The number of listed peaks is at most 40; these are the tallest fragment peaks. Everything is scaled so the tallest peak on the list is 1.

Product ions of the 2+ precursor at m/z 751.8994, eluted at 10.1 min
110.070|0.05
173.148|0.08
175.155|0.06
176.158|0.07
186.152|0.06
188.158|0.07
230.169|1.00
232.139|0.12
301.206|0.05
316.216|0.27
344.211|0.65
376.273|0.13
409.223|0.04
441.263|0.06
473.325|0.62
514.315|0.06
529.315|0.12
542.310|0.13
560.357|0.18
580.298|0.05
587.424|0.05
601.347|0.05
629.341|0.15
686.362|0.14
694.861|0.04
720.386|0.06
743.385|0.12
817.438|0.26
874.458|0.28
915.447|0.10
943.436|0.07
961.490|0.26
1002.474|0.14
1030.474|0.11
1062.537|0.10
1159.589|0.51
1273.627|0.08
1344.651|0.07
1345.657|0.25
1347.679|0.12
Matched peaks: y1 (376.27), y2 (473.33), y3 (560.36), y4 (720.39), y5 (817.44), y5^2+ (409.22), y6 (874.46), y7 (961.49), y8 (1062.54), y9 (1159.59), y9^2+ (580.30), b1 (344.21), b2 (441.26), b3 (542.31), b4 (629.34), b5 (686.36), b7 (943.44), b8 (1030.47), a1 (316.22), a3 (514.32), a4 (601.35), a7 (915.45), a8 (1002.47), prec-NH3^2+ (743.39), intact tag (230.17)
Sequence: [+229.1629]-NPTSGPC[+57.0215]SPK[+229.1629]
Assignment confidence: 99%
Runners-up: none
Formula: C58[13C]8H109N15[15N]2O20S; Calculated mass: 1501.7965 Da; Intensity explained: 81%; Bonds covered: 9 of 9; Observed mass: 1501.784 Da

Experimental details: Peptides were generated by digestion with trypsin. Fragmentation: HCD.